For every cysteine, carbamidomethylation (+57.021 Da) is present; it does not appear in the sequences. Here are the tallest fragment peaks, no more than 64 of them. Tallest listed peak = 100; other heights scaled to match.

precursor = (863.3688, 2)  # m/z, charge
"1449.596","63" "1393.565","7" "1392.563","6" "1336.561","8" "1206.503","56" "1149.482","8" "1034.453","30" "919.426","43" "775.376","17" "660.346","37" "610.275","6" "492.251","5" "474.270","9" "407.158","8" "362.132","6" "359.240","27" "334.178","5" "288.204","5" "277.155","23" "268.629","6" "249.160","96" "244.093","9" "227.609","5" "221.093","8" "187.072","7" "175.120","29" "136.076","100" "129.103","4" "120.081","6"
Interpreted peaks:
* 175.12 = y1 +R
* 288.20 = y2 +I
* 359.24 = y3 +A
* 474.27 = y4 +D
* 660.35 = y5 +W
* 775.38 = y6 +D
* 919.43 = y8 +GS
* 1034.45 = y9 +D
* 1149.48 = y10 +D
* 1206.50 = y11 +G
* 1392.56 = y13 +GE
* 1449.60 = y14 +G
* 277.16 = b2 +LY
* 334.18 = b3 +G
* 249.16 = a2
* 187.07 = int GE
* 221.09 = int YG
* 244.09 = int GGE
* 407.16 = int YGGE
* 136.08 = imm. Y
* 1393.57 = y13 isotope
Peptide call: LYGGEGDDGSDWDAIR
Match confidence: 0.99
Calculated monoisotopic mass: 1724.7278 Da; Mass error: -2.8 ppm; Intensity explained: 93%; From protein: Glycine cleavage T protein (Aminomethyl transferase) (Pden_0731, A1AZZ9); Order not fixed by the main ion series: L1-Y2, G4-E5, G9-S10

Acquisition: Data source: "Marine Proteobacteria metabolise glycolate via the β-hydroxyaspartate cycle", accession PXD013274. The sample was sourced from Paracoccus denitrificans PD1222. Recorded for this sample: strain: PD1222; material: cells; time: mid-exponential phase; extract: SDS lysate, tryptic peptides (SP3). Peptides were produced with trypsin as the protease. The instrument in this experiment was Q Exactive.